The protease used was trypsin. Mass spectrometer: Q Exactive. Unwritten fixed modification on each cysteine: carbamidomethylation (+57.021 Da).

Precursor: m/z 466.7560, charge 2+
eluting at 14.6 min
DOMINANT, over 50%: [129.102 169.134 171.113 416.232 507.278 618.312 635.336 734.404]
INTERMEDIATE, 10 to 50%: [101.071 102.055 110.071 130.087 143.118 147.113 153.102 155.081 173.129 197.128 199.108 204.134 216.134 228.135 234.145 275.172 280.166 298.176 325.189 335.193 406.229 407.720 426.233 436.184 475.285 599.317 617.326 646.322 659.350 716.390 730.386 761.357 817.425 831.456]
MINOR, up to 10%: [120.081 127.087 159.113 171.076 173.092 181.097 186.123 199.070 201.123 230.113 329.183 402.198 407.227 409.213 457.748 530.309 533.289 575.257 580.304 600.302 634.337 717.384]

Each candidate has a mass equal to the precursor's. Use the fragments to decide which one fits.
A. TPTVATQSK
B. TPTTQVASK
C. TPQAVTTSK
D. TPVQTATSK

D
Per candidate, the matched b and y ions number 6 for A, 6 for B, 7 for C and 12 for D.

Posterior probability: 99%
Peak assignments: y1 147.113; y2 234.145; y3 335.193; y4 406.229; y5 507.278; y6 635.336; y7 734.404; y8 831.456; y8^2+ 416.232; b2 199.108; b3 298.176; b4 426.233; y1-18 129.102; y1-17 130.087; y2-18 216.134; y6-18 617.326; y6-17 618.312; y7-18 716.390; y7-17 717.384; y8-18^2+ 407.227; y8-17^2+ 407.720; b2-18 181.097; b3-18 280.166; b6-18 580.304; a2 171.113; prec-18^2+ 457.748; int TA-18 155.081; int PV-28 169.134; int TA 173.092; int PV 197.128; int VQ 228.135; int QT 230.113; int PVQ 325.189; int VQT 329.183; int QTAT 402.198; immonium Q 101.071